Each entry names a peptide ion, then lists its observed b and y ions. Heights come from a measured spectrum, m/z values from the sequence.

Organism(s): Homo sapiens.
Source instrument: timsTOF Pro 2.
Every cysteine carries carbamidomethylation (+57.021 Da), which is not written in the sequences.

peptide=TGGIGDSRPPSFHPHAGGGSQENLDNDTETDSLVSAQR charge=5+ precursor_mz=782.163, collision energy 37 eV
216.098=11 "b3",
303.178=11 "y2",
329.182=5 "b4",
374.215=27 "y3",
380.719=11 "y7^2+",
461.247=100 "y4",
488.757=15 "y9^2+",
501.230=6 "b6",
560.315=100 "y5",
603.802=9 "y11^2+",
655.318=17 "b13^2+",
673.399=14 "y6",
718.337=8 "y13^2+",
744.363=7 "b8",
760.431=45 "y7",
807.892=9 "b16^2+",
832.392=6 "y15^2+",
841.416=6 "b9",
875.458=35 "y8",
889.414=7 "y16^2+",
893.424=8 "b19^2+",
936.940=11 "b20^2+",
938.469=6 "b10",
953.935=7 "y17^2+",
976.506=9 "y9",
1000.970=8 "b21^2+",
1061.480=11 "y19^2+",
1065.491=8 "b22^2+",
1105.548=5 "y10",
1122.512=3 "b23^2+",
1172.569=4 "b12",
1179.055=1 "b24^2+",
1206.596=6 "y11",
1236.568=10 "b25^2+",
1309.628=3 "b13",
1321.623=4 "y12",
1550.693=5 "y14"

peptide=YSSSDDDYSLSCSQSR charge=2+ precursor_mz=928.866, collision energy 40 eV
724.304=76 "y6",
770.247=100 "b7",
837.388=93 "y7",
924.420=44 "y8",
1020.343=60 "b9",
1133.427=39 "b10"

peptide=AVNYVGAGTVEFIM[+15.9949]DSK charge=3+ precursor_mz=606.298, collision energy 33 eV
234.145=24 "y2",
285.156=48 "b3",
349.172=38 "y3",
378.683=19 "y6^2+",
443.205=14 "y7^2+",
448.219=27 "b4",
492.739=27 "y8^2+",
496.207=70 "y4",
543.263=18 "y9^2+",
547.287=25 "b5",
604.309=15 "b6",
607.292=39 "y11^2+",
609.291=75 "y5",
635.803=11 "y12^2+",
675.346=17 "b7",
685.337=19 "y13^2+",
732.367=24 "b8",
756.360=100 "y6",
766.869=14 "y14^2+",
833.415=11 "b9",
873.424=8 "y16^2+",
885.402=52 "y7",
932.484=7 "b10",
984.471=44 "y8",
1061.526=11 "b11",
1085.518=9 "y9",
1142.540=15 "y10",
1208.595=13 "b12",
1213.577=6 "y11",
1270.598=11 "y12"

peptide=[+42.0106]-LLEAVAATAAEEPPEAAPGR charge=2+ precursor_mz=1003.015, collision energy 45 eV
568.334=50 "b5",
697.363=100 "y7",
811.456=88 "b8",
1123.538=66 "y11",
1194.575=77 "y12",
1437.697=53 "y15"

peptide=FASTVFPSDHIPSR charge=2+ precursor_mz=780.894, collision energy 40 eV
359.204=70 "y3",
407.193=85 "b4",
506.261=100 "b5",
609.347=55 "y5",
908.458=99 "y8",
1055.527=66 "y9",
1154.595=60 "y10",
1342.675=51 "y12"

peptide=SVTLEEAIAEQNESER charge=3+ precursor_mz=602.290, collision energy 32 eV
304.162=42 "y2",
391.194=100 "y3",
401.239=49 "b4",
481.712=60 "y8^2+",
520.236=39 "y4",
530.282=5 "b5",
538.254=64 "y9^2+",
634.279=41 "y5",
659.325=67 "b6",
730.362=34 "b7",
762.338=57 "y6",
843.446=53 "b8",
891.380=41 "y7",
914.483=31 "b9",
962.417=71 "y8",
1146.539=40 "y10"

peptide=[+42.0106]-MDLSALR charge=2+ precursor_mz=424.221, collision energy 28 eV
289.085=35 "b2",
359.240=48 "y3",
402.169=44 "b3",
446.272=41 "y4",
559.356=27 "y5",
674.383=100 "y6"

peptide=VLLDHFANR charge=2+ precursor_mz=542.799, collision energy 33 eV
213.160=53 "b2",
360.199=21 "y3",
507.267=61 "y4",
578.330=23 "b5",
644.326=100 "y5",
725.398=16 "b6",
759.353=38 "y6",
872.437=25 "y7",
910.478=8 "b8",
985.521=13 "y8"

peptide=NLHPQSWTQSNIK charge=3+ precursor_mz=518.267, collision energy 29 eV
365.193=100 "b3",
461.272=59 "y4",
482.248=78 "y8^2+",
589.330=28 "y5",
590.281=25 "b10^2+",
590.305=30 "b5",
677.337=56 "b6",
690.378=51 "y6",
703.844=61 "b12^2+",
964.464=32 "b8"

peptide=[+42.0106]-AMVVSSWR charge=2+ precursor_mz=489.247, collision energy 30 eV
245.095=43 "b2",
361.198=22 "y2",
448.230=79 "y3",
535.262=36 "y4",
634.331=100 "y5",
733.399=27 "y6"